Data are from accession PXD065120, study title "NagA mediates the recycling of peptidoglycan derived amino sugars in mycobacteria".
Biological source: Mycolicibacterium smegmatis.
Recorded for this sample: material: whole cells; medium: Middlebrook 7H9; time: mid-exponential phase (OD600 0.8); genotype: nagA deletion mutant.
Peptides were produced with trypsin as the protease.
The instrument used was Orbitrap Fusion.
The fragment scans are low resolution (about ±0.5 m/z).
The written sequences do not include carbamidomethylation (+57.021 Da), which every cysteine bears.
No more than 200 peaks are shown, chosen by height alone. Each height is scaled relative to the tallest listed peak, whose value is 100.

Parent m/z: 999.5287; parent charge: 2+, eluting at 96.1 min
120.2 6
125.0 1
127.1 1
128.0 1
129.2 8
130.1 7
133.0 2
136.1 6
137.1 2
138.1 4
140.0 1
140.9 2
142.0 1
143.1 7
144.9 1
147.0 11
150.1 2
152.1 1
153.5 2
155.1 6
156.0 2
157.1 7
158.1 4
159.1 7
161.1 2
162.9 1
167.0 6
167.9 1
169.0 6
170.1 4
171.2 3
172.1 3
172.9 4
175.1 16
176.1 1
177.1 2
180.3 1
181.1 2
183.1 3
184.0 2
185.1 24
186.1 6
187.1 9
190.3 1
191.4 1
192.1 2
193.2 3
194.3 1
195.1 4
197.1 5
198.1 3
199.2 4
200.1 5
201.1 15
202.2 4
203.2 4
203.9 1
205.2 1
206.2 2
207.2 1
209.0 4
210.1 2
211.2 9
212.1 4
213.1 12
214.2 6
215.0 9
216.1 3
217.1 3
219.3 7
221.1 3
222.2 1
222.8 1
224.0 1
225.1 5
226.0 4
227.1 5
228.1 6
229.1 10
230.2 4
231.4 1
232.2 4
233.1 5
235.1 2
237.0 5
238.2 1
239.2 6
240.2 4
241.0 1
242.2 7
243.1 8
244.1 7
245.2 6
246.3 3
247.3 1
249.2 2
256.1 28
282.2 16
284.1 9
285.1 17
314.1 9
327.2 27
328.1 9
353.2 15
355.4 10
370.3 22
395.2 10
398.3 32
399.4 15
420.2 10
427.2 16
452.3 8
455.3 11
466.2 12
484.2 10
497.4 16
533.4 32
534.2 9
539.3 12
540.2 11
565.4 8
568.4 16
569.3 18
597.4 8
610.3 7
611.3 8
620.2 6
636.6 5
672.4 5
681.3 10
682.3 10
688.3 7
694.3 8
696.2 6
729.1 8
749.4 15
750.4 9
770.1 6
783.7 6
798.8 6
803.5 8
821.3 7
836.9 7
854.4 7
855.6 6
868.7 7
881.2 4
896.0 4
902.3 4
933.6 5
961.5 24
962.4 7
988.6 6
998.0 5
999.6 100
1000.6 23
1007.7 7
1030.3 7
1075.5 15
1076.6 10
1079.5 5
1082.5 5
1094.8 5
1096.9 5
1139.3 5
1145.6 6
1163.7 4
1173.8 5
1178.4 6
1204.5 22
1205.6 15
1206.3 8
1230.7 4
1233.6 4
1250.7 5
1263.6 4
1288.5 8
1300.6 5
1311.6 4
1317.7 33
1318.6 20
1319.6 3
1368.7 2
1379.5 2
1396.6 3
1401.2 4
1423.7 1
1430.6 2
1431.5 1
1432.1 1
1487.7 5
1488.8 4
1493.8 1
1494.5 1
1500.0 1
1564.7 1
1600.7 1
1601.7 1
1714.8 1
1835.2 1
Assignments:
175.1	y1 +R
232.2	y2 +G
420.2	y4 +ST
533.4	y5 +L
749.4	y7 +TD
961.5	y9 +PD
1075.5	y10 +N
1204.5	y11 +E
1317.7	y12 +I
1430.6	y13 +L
1487.7	y14 +G
1600.7	y15 +L
143.1	b2 +AA
256.1	b3 +L
327.2	b4 +A
398.3	b5 +A
568.4	b7 +LG
681.3	b8 +L
157.1	y1-H2O
125.0	b2-H2O
370.3	a5
534.2	y5 isotope
750.4	y7 isotope
962.4	y9 isotope
1076.6	y10 isotope
1205.6	y11 isotope
1318.6	y12 isotope
1431.5	y13 isotope
1488.8	y14 isotope
1601.7	y15 isotope
Proposed peptide: AALAALGLIENPDTDLSTGR
Chance of being right: 0.99
Also possible: none close
PTMs: none; Monoisotopic mass: 1997.0429 Da; Bond coverage: 15 of 19; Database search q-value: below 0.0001; Precursor neutral mass: 1997.043 Da